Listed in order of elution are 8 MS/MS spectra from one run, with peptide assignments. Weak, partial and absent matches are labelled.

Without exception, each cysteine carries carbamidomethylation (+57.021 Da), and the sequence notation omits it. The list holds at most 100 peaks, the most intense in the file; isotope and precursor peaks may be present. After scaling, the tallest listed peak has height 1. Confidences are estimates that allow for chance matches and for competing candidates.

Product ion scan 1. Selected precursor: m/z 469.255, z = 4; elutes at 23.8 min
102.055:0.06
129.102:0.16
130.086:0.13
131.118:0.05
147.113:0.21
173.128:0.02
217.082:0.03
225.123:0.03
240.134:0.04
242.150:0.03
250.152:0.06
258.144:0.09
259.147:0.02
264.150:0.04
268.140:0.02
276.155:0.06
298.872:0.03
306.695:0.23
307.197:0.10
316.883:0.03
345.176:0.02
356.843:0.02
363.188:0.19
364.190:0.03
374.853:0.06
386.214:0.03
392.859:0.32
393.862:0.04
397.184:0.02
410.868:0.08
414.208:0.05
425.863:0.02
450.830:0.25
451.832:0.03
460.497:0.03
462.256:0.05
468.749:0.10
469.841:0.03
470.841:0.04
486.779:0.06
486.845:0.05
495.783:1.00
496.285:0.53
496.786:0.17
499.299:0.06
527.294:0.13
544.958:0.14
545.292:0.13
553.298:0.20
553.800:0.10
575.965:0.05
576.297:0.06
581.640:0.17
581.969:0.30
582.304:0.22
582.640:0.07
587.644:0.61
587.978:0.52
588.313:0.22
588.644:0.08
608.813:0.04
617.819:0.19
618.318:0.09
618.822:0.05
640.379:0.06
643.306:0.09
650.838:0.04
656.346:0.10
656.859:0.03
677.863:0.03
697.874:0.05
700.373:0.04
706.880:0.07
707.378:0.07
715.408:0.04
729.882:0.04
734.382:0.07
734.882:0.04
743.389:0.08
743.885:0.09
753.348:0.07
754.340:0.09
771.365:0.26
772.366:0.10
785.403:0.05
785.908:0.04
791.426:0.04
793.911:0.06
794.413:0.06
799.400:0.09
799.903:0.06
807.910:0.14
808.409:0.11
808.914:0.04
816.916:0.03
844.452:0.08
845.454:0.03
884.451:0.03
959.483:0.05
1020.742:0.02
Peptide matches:
1. LQRELEDTRVATVSEK (almost certain, 99%)
Molecular formula: C78H136N24O29
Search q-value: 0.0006
Protein match: CAP-Gly domain-containing linker protein 1 (CLIP1, P30622)
Order not shown by the fragments: R3-E4, T8-T12
Peak annotations:
102.055 → Imm-E
129.102 → y1-H2O
130.086 → y1-NH3
147.113 → y1
217.082 → int. DT
225.123 → b2-NH3
242.150 → b2
258.144 → y2-H2O
259.147 → y2-H2O isotope
264.150 → b4^2
276.155 → y2
345.176 → y3-H2O
363.188 → y3
364.190 → y3 isotope
414.208 → int. QRE
462.256 → y4
486.779 → y9-H2O^2
495.783 → y9^2
496.285 → y9^2 isotope
496.786 → y9^2 2nd isotope
499.299 → a4
527.294 → b4
544.958 → y14^3
545.292 → y14^3 isotope
553.298 → y10^2
553.800 → y10^2 isotope
587.644 → y15^3
587.978 → y15^3 isotope
588.313 → y15^3 2nd isotope
588.644 → y15^3 3rd isotope
608.813 → y11-H2O^2
617.819 → y11^2
618.318 → y11^2 isotope
618.822 → y11^2 2nd isotope
640.379 → b5
697.874 → b12-H2O^2
706.880 → b12^2
707.378 → b12^2 isotope
729.882 → y13-H2O^2
884.451 → b7

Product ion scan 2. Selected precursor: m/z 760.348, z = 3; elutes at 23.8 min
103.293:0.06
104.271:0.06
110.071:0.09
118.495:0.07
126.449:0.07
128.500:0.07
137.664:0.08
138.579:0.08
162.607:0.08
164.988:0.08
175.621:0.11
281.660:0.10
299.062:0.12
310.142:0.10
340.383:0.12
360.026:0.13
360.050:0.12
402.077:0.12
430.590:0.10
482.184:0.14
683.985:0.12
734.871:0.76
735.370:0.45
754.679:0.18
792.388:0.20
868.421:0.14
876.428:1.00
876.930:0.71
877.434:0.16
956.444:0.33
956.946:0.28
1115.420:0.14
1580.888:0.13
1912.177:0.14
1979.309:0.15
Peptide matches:
1. ETHCPADGPEQCELVQRPR (about even, 60%)
Peak annotations:
110.071 → Imm-H
734.871 → y12^2
735.370 → y12^2 isotope
754.679 → parent-NH3^3
792.388 → y13^2
876.428 → y15^2
876.930 → y15^2 isotope
877.434 → y15^2 2nd isotope
956.444 → y16^2
956.946 → y16^2 isotope

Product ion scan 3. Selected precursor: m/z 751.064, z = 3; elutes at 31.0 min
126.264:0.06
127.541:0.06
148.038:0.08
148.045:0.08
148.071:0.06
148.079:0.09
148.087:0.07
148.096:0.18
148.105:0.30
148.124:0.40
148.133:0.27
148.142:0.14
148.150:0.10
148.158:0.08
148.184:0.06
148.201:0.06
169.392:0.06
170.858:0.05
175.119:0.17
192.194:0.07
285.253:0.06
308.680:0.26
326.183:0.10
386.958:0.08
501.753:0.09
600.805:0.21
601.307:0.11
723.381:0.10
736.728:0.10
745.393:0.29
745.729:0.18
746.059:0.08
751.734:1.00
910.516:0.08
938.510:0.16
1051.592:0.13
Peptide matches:
1. RAQTPPISSLPTSPSDEVGRR (highly likely, 90%)
Molecular formula: C94H159N31O33
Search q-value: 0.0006
Protein match: Probable E3 ubiquitin-protein ligase HERC1 (HERC1, Q15751)
Order not shown by the fragments: R1-P6, I7-S9, P11-T12, S13-D16, E17-R20
Peak annotations:
175.119 → y1
308.680 → y5^2
326.183 → b6^2
501.753 → y9^2
600.805 → y11^2
601.307 → y11^2 isotope
745.393 → parent-NH3^3
745.729 → parent-NH3^3 isotope
746.059 → parent-NH3^3 2nd isotope
910.516 → a9
938.510 → b9
1051.592 → b10

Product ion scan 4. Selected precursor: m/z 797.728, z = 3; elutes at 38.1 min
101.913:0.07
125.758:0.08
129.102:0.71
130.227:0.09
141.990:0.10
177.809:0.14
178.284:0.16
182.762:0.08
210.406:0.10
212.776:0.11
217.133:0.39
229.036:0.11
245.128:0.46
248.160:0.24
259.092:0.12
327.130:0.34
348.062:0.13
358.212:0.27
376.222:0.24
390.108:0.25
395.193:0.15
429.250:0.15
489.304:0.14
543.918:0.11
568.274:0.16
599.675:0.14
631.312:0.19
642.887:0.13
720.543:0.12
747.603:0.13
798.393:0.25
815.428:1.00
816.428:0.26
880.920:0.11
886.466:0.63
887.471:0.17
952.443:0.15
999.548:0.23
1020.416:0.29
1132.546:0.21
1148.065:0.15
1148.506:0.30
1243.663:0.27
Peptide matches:
1. KMEEICGGDKPFLAPNDLQTK (highly likely, 90%)
Molecular formula: C103H167N27O34S2
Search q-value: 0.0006
Protein match: Atlastin-1 (ATL1, Q8WXF7)
Order not shown by the fragments: K1-I5, C6-D9, P11-F12, P15-D17, T20-K21
Peak annotations:
129.102 → y1-H2O
217.133 → int. PF-CO
245.128 → int. PF
248.160 → y2
259.092 → int. EE
327.130 → int. PND
358.212 → y3-H2O
376.222 → y3
390.108 → int. CGGD
429.250 → int. PFLA
489.304 → y4
568.274 → int. PNDLQ
631.312 → b5
815.428 → y7
816.428 → y7 isotope
886.466 → y8
887.471 → y8 isotope
999.548 → y9
1020.416 → b9
1148.506 → b10
1243.663 → y11

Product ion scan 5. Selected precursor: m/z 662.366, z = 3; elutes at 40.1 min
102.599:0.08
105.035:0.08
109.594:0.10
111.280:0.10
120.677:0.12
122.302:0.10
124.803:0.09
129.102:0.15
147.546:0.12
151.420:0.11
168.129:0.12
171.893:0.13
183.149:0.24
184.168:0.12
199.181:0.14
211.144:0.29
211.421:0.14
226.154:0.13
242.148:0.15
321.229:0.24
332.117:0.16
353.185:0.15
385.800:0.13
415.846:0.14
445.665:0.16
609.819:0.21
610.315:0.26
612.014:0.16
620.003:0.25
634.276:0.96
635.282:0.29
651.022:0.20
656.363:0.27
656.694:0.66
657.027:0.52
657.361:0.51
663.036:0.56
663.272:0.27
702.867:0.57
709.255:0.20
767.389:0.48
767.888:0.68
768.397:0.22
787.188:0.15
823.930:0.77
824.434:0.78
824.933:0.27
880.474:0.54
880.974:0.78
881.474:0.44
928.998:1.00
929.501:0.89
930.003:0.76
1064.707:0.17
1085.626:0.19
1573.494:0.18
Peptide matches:
1. KPLLESVPYEEALANRR (highly likely, 90%)
Molecular formula: C88H145N25O27
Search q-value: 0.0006
Protein match: Protein phosphatase 1 regulatory subunit 21 (PPP1R21, Q6ZMI0)
Order not shown by the fragments: S6-V7, P8-R17
Peak annotations:
183.149 → int. PL-CO
211.144 → int. PL
226.154 → b2
321.229 → b3-H2O
609.819 → y10^2
610.315 → y10^2 isotope
656.363 → parent-H2O^3
656.694 → parent-NH3^3
657.027 → parent-NH3^3 isotope
657.361 → parent-NH3^3 2nd isotope
702.867 → y12^2
767.389 → y13^2
767.888 → y13^2 isotope
823.930 → y14^2
824.434 → y14^2 isotope
824.933 → y14^2 2nd isotope
880.474 → y15^2
880.974 → y15^2 isotope
881.474 → y15^2 2nd isotope
928.998 → y16^2
929.501 → y16^2 isotope
930.003 → y16^2 2nd isotope

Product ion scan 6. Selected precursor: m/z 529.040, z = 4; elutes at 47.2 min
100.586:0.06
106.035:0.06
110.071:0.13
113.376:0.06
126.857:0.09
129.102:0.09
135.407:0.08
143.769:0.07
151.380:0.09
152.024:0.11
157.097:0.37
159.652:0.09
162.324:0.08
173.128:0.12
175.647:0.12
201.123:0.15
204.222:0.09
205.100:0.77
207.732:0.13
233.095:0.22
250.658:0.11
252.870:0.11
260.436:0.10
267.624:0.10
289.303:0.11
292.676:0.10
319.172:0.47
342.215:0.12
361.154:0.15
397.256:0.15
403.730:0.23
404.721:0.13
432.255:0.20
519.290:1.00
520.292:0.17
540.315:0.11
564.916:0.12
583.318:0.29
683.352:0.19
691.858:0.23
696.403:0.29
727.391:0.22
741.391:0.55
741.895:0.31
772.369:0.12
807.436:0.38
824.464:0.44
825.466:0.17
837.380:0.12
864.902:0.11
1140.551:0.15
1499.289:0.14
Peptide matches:
1. NKVDLFSVHPTSGVISLSGR (highly likely, 90%)
Molecular formula: C93H153N27O29
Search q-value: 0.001
Protein match: Protocadherin Fat 3 (FAT3, Q8TDW7)
Order not shown by the fragments: N1-V3, D4-G13, S18-R20
Peak annotations:
110.071 → Imm-H
319.172 → y3
342.215 → b3
432.255 → y4
519.290 → y5
520.292 → y5 isotope
691.858 → b13^2
741.391 → b14^2
741.895 → b14^2 isotope

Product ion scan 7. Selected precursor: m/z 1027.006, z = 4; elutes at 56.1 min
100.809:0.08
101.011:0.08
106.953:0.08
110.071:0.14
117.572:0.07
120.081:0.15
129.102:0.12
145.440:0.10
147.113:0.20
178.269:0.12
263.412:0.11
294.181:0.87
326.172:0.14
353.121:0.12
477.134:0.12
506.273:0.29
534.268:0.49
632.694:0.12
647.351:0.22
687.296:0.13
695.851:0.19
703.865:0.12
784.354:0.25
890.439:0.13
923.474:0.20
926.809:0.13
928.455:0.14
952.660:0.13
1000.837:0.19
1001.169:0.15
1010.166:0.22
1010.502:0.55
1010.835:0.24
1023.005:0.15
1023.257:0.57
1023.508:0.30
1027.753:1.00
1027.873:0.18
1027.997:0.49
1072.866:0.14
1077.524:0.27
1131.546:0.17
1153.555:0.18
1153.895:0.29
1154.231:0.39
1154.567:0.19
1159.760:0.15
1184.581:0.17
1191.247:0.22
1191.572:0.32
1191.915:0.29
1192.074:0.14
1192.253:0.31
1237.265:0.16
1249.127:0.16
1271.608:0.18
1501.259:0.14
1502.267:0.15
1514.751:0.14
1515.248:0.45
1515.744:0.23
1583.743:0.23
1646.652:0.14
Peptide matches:
1. (pyro)-QLTAHLQDVNRELTNQQEASVERQQQPPPETFDFK (about even, 60%)
Peak annotations:
110.071 → Imm-H
120.081 → Imm-F
129.102 → y1-H2O
147.113 → y1
294.181 → y2
326.172 → b3
506.273 → a5
534.268 → b5
647.351 → b6
687.296 → int. PPETFD
890.439 → b8
1010.166 → b26^3
1010.502 → b26^3 isotope
1010.835 → b26^3 2nd isotope
1077.524 → y9
1153.555 → y29^3
1153.895 → y29^3 isotope
1154.231 → y29^3 2nd isotope
1154.567 → y29^3 3rd isotope
1191.247 → y30^3
1191.572 → y30^3 isotope
1191.915 → y30^3 2nd isotope
1192.253 → y30^3 3rd isotope
1514.751 → b26^2
1515.248 → b26^2 isotope
1515.744 → b26^2 2nd isotope

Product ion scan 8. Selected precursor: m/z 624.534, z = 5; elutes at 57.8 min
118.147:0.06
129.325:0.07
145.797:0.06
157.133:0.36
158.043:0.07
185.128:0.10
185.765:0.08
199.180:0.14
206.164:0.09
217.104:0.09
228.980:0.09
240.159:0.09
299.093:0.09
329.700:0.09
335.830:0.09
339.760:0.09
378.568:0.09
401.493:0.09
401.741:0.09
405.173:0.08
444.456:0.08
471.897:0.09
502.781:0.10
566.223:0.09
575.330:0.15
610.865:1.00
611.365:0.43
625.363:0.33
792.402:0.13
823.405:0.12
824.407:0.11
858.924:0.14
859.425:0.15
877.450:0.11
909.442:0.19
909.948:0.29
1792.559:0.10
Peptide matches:
1. ALAFHPIEPVLITASEDHTLKM(ox)WNLQK (about even, 60%)
Peak annotations:
157.133 → a2
185.128 → b2
823.405 → y13^2
858.924 → y14^2
859.425 → y14^2 isotope
877.450 → y15-CH4SO^2
909.442 → y15^2
909.948 → y15^2 isotope

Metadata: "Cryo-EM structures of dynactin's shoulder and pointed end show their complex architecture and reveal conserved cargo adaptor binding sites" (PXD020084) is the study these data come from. Organism(s): Homo sapiens. Purified dynactin crosslinked with BS3, acetone precipitated, reduced, alkylated, Lys-C/trypsin digested; crosslinks enriched by SCX or peptide SEC fractionation; nanoLC on 50 cm EASY-Spray column, Orbitrap Fusion Lumos data-dependent acquisition. The protein sample was treated with trypsin for digestion. Which instrument? Orbitrap Fusion Lumos.